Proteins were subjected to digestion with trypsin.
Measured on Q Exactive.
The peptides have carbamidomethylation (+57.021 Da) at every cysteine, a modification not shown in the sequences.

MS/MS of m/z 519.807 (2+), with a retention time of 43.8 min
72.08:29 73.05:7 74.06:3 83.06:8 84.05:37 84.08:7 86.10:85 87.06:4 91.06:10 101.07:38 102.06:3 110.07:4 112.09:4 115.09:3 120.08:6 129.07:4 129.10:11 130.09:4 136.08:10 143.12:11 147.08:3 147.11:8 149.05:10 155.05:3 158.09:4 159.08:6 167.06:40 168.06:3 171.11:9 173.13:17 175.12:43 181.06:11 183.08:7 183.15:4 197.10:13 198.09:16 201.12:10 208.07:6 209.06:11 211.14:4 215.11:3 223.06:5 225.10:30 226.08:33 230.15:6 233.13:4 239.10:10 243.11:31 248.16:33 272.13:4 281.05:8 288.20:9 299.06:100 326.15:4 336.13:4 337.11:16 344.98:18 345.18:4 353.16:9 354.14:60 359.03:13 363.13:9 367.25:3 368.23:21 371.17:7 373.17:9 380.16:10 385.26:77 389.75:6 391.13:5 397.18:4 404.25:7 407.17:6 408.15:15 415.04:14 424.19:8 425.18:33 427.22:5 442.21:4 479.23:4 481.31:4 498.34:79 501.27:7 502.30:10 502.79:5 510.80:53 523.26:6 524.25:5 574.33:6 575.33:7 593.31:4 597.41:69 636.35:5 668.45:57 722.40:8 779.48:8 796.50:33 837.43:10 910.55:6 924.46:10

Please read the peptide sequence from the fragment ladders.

From precursor m/z 519.807 and charge 2+, the neutral mass comes to 1037.599 Da.

The y ions, taken from the C-terminus, build up from water plus a proton (19.018):
y1 175.12: +156.10 = R
y2 288.20: +113.08 = L/I
y3 385.26: +97.06 = P
y4 498.34: +113.08 = L/I
y5 597.41: +99.07 = V
y6 668.45: +71.04 = A
y7 796.50: +128.05 = Q
y8 910.55: +114.05 = N
From the last y ion up to MH+: 128.06 = Q

Starting from a proton (1.007), the b series reads from the N-terminus:
b2 243.11: +242.10 = a gap that fits N + Q (order open)
b3 371.17: +128.06 = Q
b4 442.21: +71.04 = A

The matched peptide is QNQAVLPLR, calculated mass 1037.598 Da. Telling L from I takes more than these masses.

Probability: 0.99
Fragment assignments: {"72.08": "V immonium", "84.05": "Q-NH3 immonium", "86.10": "L/I immonium", "87.06": "N immonium", "101.07": "a1", "112.09": "R-NH3 immonium", "143.12": "int. AV-CO", "158.09": "y1-NH3", "171.11": "int. AV", "175.12": "y1", "183.15": "int. LP-CO", "211.14": "int. LP", "215.11": "a2", "225.10": "b2-H2O", "226.08": "b2-NH3", "243.11": "b2", "288.20": "y2", "353.16": "b3-H2O", "354.14": "b3-NH3", "367.25": "y3-H2O", "368.23": "y3-NH3", "371.17": "b3", "385.26": "y3", "424.19": "b4-H2O", "425.18": "b4-NH3", "442.21": "b4", "481.31": "y4-NH3", "498.34": "y4", "510.80": "precursor-H2O²⁺", "523.26": "b5-H2O", "524.25": "b5-NH3", "597.41": "y5", "636.35": "b6-H2O", "668.45": "y6", "779.48": "y7-NH3", "796.50": "y7", "910.55": "y8"}